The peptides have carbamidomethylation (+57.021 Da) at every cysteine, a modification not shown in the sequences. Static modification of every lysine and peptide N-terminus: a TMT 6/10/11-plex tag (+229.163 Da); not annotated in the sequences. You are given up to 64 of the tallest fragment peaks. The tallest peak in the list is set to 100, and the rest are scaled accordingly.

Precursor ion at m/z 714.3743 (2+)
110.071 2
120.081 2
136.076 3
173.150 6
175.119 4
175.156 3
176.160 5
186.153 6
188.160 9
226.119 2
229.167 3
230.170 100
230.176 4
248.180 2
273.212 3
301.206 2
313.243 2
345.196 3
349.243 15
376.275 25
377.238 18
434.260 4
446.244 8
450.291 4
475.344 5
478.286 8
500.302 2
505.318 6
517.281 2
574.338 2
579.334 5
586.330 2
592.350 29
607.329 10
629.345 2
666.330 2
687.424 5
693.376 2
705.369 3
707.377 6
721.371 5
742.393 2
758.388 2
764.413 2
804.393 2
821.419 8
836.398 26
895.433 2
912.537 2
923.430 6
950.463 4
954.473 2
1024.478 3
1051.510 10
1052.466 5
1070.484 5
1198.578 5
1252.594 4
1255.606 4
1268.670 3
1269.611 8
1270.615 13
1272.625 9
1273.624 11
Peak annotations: F immonium at 120.081 | intact tag at 230.170 | a1 at 349.243 | y1 at 376.275 | b1 at 377.238 | a2 at 450.291 | b2 at 478.286 | y2 at 505.318 | y3-18 at 574.338 | a3 at 579.334 | y3 at 592.350 | b3 at 607.329 | a4 at 693.376 | p-18^2 at 705.369 | y4 at 707.377 | b4 at 721.371 | y5-17 at 804.393 | y5 at 821.419 | b5 at 836.398 | a6 at 895.433 | b6 at 923.430 | y6 at 950.463 | a7 at 1024.478 | y7 at 1051.510 | b7 at 1052.466
Matches:
#1 FTENDSEK (0.99)
Modified residues: only the fixed ones
Formula: C56[13C]8H100N12[15N]2O22
Theoretical neutral mass: 1426.7346 Da
Share of listed intensity explained: 65%
Backbone bonds with an ion: 7 of 7
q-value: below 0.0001
Taxon: Homo sapiens
Likely also present: TDAPQPDVK (2+, m/z 714.91): b2 at 446.244 | y2 at 475.344 | b3 at 517.281 | y4 at 687.424 | b5 at 742.393 | y6 at 912.537 | b7 at 954.473

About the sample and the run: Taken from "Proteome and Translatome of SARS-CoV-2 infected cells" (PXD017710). Sample from Homo sapiens. Experimental condition: run type: fraction series; material: cells; fraction: 2. The digest was prepared with trypsin. Instrument used: Q Exactive HF. Fragmentation used: HCD.